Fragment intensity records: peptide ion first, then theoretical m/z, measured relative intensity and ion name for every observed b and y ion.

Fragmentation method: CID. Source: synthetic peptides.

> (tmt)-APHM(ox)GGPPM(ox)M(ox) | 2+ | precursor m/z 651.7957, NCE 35
(301.207) 18 (b1)
(398.260) 11 (b2)
(410.141) 13 (y3)
(447.229) 8 (b7^2)
(495.755) 8 (b8^2)
(507.194) 66 (y4)
(535.319) 42 (b3)
(564.216) 11 (y5)
(569.273) 100 (b9^2)
(621.237) 32 (y6)
(682.354) 21 (b4)
(739.376) 13 (b5)
(768.273) 18 (y7)
(796.397) 82 (b6)
(893.450) 13 (b7)
(1002.384) 21 (y9)

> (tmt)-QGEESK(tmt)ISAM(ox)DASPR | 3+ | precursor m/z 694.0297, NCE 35
(430.241) 18 (y4)
(544.293) 1 (b3)
(559.316) 2 (b6^2)
(615.858) 4 (b7^2)
(659.374) 1 (b8^2)
(673.335) 100 (b4)
(768.898) 2 (y12^2)
(825.924) 12 (b11^2)
(861.443) 2 (b12^2)
(904.959) 2 (b13^2)
(963.456) 3 (y9)

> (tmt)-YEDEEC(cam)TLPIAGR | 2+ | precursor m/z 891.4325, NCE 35
(303.178) 3 (y3)
(393.234) 10 (b1)
(416.262) 1 (y4)
(513.314) 32 (y5)
(522.276) 19 (b2)
(626.398) 14 (y6)
(637.303) 100 (b3)
(727.446) 11 (y7)
(766.346) 23 (b4)
(887.477) 1 (y8)
(895.388) 6 (b5)
(1016.519) 18 (y9)
(1055.419) 7 (b6)
(1145.562) 82 (y10)
(1156.467) 16 (b7)
(1260.589) 21 (y11)
(1269.551) 34 (b8)
(1366.603) 1 (b9)
(1389.631) 16 (y12)
(1479.688) 5 (b10)
(1550.725) 3 (b11)
(1607.746) 8 (b12)

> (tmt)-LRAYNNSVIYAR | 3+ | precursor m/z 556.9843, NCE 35
(175.119) 11 (y1)
(246.156) 4 (y2)
(250.181) 6 (b2^2)
(261.655) 1 (y4^2)
(285.700) 2 (b3^2)
(343.254) 4 (b1)
(354.706) 1 (y6^2)
(367.232) 2 (b4^2)
(409.219) 22 (y3)
(424.253) 7 (b5^2)
(468.749) 4 (y8^2)
(481.274) 21 (b6^2)
(499.355) 23 (b2)
(522.303) 62 (y4)
(524.790) 61 (b7^2)
(550.280) 33 (y9^2)
(570.393) 58 (b3)
(574.325) 42 (b8^2)
(621.372) 23 (y5)
(630.867) 100 (b9^2)
(663.849) 5 (y11^2)
(708.404) 17 (y6)
(712.398) 63 (b10^2)
(733.456) 8 (b4)
(747.917) 46 (b11^2)
(822.447) 10 (y7)
(936.490) 4 (y8)
(961.542) 1 (b6)
(1048.574) 3 (b7)
(1099.553) 5 (y9)
(1147.642) 6 (b8)
(1170.590) 2 (y10)
(1260.726) 3 (b9)

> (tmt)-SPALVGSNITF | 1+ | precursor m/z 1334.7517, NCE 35
(485.292) 12 (b3)
(598.376) 42 (b4)
(697.445) 61 (b5)
(737.383) 3 (y7)
(754.466) 16 (b6)
(841.498) 17 (b7)
(850.467) 2 (y8)
(955.541) 73 (b8)
(1018.557) 33 (y10)
(1068.625) 100 (b9)
(1169.673) 66 (b10)

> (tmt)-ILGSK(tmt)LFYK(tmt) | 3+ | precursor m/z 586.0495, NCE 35
(343.254) 47 (b1)
(343.707) 6 (y3^2)
(376.276) 17 (y1)
(456.338) 64 (b2)
(479.328) 14 (b5^2)
(513.360) 3 (b3)
(535.871) 13 (b6^2)
(539.339) 11 (y2)
(578.878) 3 (y5^2)
(600.392) 2 (b4)
(609.405) 16 (b7^2)
(622.394) 5 (y6^2)
(650.905) 26 (y7^2)
(686.407) 12 (y3)
(690.936) 5 (b8^2)
(707.447) 53 (y8^2)
(799.492) 100 (y4)